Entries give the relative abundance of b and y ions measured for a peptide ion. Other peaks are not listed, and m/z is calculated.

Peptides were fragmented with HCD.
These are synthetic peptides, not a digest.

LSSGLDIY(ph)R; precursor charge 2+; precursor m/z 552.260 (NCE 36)
(175.119, 24.0%) <y1> / (201.123, 24.0%) <b2> /
(345.177, 4.0%) <b4> / (380.175, 2.0%) <y5²⁺> /
(418.149, 26.0%) <y2> / (458.261, 3.0%) <b5> /
(531.233, 63.0%) <y3> / (646.260, 100.0%) <y4> /
(759.344, 23.0%) <y5> / (816.365, 48.0%) <y6> /
(903.397, 79.0%) <y7> / (990.429, 48.0%) <y8>

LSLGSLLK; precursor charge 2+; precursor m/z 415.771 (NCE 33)
(147.113, 22.0%) <y1> / (201.123, 30.0%) <b2> /
(260.197, 35.0%) <y2> / (314.207, 1.0%) <b3> /
(371.229, 18.0%) <b4> / (373.281, 10.0%) <y3> /
(458.261, 11.0%) <b5> / (460.313, 10.0%) <y4> /
(517.334, 57.0%) <y5> / (571.345, 5.0%) <b6> /
(630.419, 64.0%) <y6> / (717.451, 100.0%) <y7>

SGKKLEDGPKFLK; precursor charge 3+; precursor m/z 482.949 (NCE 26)
(145.061, 3.0%) <b2> / (147.113, 26.0%) <y1> /
(260.197, 3.0%) <y2> / (273.156, 5.0%) <b3> /
(316.710, 6.0%) <y5²⁺> / (322.192, 2.0%) <b6²⁺> /
(345.221, 100.0%) <y6²⁺> / (379.706, 8.0%) <b7²⁺> /
(401.251, 4.0%) <b4> / (402.734, 31.0%) <y7²⁺> /
(407.265, 3.0%) <y3> / (408.217, 2.0%) <b8²⁺> /
(467.256, 4.0%) <y8²⁺> / (514.335, 3.0%) <b5> /
(520.790, 11.0%) <b10²⁺> / (523.798, 15.0%) <y9²⁺> /
(535.360, 2.0%) <y4> / (587.845, 29.0%) <y10²⁺> /
(594.325, 18.0%) <b11²⁺> / (632.413, 3.0%) <y5> /
(643.377, 14.0%) <b6> / (650.867, 56.0%) <b12²⁺> /
(680.403, 4.0%) <y12²⁺> / (689.434, 6.0%) <y6> /
(758.404, 30.0%) <b7> / (804.461, 3.0%) <y7> /
(815.426, 2.0%) <b8> / (933.504, 1.0%) <y8>

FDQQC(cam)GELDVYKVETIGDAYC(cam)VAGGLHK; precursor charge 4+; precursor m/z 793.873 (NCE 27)
(147.113, 17.0%) <y1> / (263.103, 39.0%) <b2> /
(284.172, 19.0%) <y2> / (391.161, 30.0%) <b3> /
(421.221, 32.0%) <y8²⁺> / (502.753, 34.0%) <y9²⁺> /
(511.299, 51.0%) <y5> / (519.220, 24.0%) <b4> /
(538.271, 5.0%) <y10²⁺> / (582.336, 100.0%) <y6> /
(595.785, 6.0%) <y11²⁺> / (624.296, 19.0%) <y12²⁺> /
(661.000, 6.0%) <y18³⁺> / (679.250, 9.0%) <b5> /
(681.404, 65.0%) <y7> / (731.361, 20.0%) <y14²⁺> /
(732.365, 18.0%) <y20³⁺> / (770.060, 9.0%) <y21³⁺> /
(795.883, 25.0%) <y15²⁺> / (832.081, 43.0%) <y23³⁺> /
(841.435, 96.0%) <y8> / (845.417, 30.0%) <y16²⁺> /
(856.385, 6.0%) <b14²⁺> / (885.424, 82.0%) <y24³⁺> /
(909.464, 7.0%) <y17²⁺> / (928.111, 24.0%) <y25³⁺> /
(963.451, 9.0%) <b16²⁺> / (990.996, 10.0%) <y18²⁺> /
(1004.498, 43.0%) <y9> / (1009.139, 8.0%) <y27³⁺> /
(1049.475, 19.0%) <b18²⁺> / (1084.994, 19.0%) <b19²⁺> /
(1093.426, 8.0%) <b9> / (1247.584, 41.0%) <y12> /
(1355.557, 8.0%) <b11>

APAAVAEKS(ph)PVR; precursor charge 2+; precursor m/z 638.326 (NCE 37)
(169.097, 60.0%) <b2> / (175.119, 34.0%) <y1> /
(240.134, 100.0%) <b3> / (311.171, 50.0%) <b4> /
(371.240, 71.0%) <y3> / (410.240, 17.0%) <b5> /
(538.238, 6.0%) <y4> / (602.808, 10.0%) <y11²⁺> /
(666.333, 7.0%) <y5> / (738.414, 4.0%) <b8> /
(795.376, 7.0%) <y6> / (866.413, 19.0%) <y7> /
(965.482, 12.0%) <y8> / (1036.519, 10.0%) <y9> /
(1101.534, 59.0%) <b11> / (1107.556, 14.0%) <y10>

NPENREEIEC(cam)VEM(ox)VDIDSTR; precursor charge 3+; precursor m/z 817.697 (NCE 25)
(212.103, 11.4%) <b2> / (363.199, 14.3%) <y3> /
(435.191, 8.6%) <b7²⁺> / (476.724, 17.1%) <y8²⁺> /
(478.226, 40.0%) <y4> / (541.245, 11.4%) <y9²⁺> /
(556.254, 22.9%) <b9²⁺> / (591.310, 17.1%) <y5> /
(636.270, 51.4%) <b10²⁺> / (670.795, 20.0%) <y11²⁺> /
(685.804, 34.3%) <b11²⁺> / (706.337, 100.0%) <y6> /
(735.316, 8.6%) <y12²⁺> / (750.325, 34.3%) <b12²⁺> /
(805.405, 74.3%) <y7> / (823.843, 48.6%) <b13²⁺> /
(869.375, 25.7%) <b7> / (873.377, 20.0%) <b14²⁺> /
(930.891, 11.4%) <b15²⁺> / (952.440, 54.3%) <y8> /
(982.459, 42.8%) <b8> / (1044.946, 8.6%) <b17²⁺> /
(1055.973, 11.4%) <y17²⁺> / (1081.483, 88.6%) <y9> /
(1111.501, 40.0%) <b9> / (1180.551, 22.9%) <y10> /
(1271.532, 25.7%) <b10> / (1340.582, 8.6%) <y11> /
(1370.600, 17.1%) <b11> / (1499.643, 8.6%) <b12>

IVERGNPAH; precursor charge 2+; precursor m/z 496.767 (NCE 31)
(156.077, 100.0%) <y1> / (213.160, 3.0%) <b2> /
(227.114, 4.0%) <y2> / (324.167, 8.0%) <y3> /
(335.188, 7.0%) <b6²⁺> / (383.714, 6.0%) <b7²⁺> /
(440.225, 5.0%) <y8²⁺> / (669.368, 32.0%) <b6> /
(766.421, 5.0%) <b7> / (780.375, 7.0%) <y7> /
(837.458, 81.0%) <b8>

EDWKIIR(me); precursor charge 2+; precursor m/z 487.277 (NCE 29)
(189.135, 23.0%) <y1> / (245.077, 8.0%) <b2> /
(272.202, 9.0%) <y4²⁺> / (302.219, 36.0%) <y2> /
(365.242, 85.0%) <y5²⁺> / (415.303, 100.0%) <y3> /
(422.756, 21.0%) <y6²⁺> / (431.156, 2.0%) <b3> /
(543.398, 66.0%) <y4> / (559.251, 1.0%) <b4> /
(672.335, 3.0%) <b5> / (729.477, 25.0%) <y5> /
(844.504, 3.0%) <y6>

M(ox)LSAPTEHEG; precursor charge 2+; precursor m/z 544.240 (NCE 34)
(205.082, 2.0%) <y2> / (261.127, 84.0%) <b2> /
(335.146, 27.0%) <y6²⁺> / (342.141, 82.0%) <y3> /
(348.159, 23.0%) <b3> / (419.196, 3.0%) <b4> /
(471.183, 15.0%) <y4> / (572.231, 13.0%) <y5> /
(669.284, 100.0%) <y6> / (740.321, 28.0%) <y7> /
(746.339, 3.0%) <b7> / (827.353, 57.0%) <y8> /
(940.437, 7.0%) <y9>

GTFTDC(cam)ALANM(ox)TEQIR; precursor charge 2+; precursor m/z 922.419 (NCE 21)
(175.119, 29.0%) <y1> / (288.203, 14.0%) <y2> /
(407.193, 7.0%) <b4> / (416.262, 19.0%) <y3> /
(522.219, 11.0%) <b5> / (545.304, 10.0%) <y4> /
(646.352, 21.0%) <y5> / (661.813, 6.0%) <y11²⁺> /
(682.250, 8.0%) <b6> / (753.287, 19.0%) <b7> /
(769.851, 16.0%) <y13²⁺> / (793.387, 16.0%) <y6> /
(843.385, 26.0%) <y14²⁺> / (866.371, 27.0%) <b8> /
(893.909, 2.0%) <y15²⁺> / (907.430, 78.0%) <y7> /
(937.408, 23.0%) <b9> / (978.467, 100.0%) <y8> /
(1051.451, 3.0%) <b10> / (1091.551, 48.0%) <y9> /
(1162.589, 25.0%) <y10> / (1198.487, 5.0%) <b11> /
(1299.534, 2.0%) <b12> / (1322.619, 25.0%) <y11> /
(1428.577, 5.0%) <b13> / (1437.646, 15.0%) <y12> /
(1538.694, 7.0%) <y13> / (1556.636, 8.0%) <b14> /
(1669.720, 13.0%) <b15>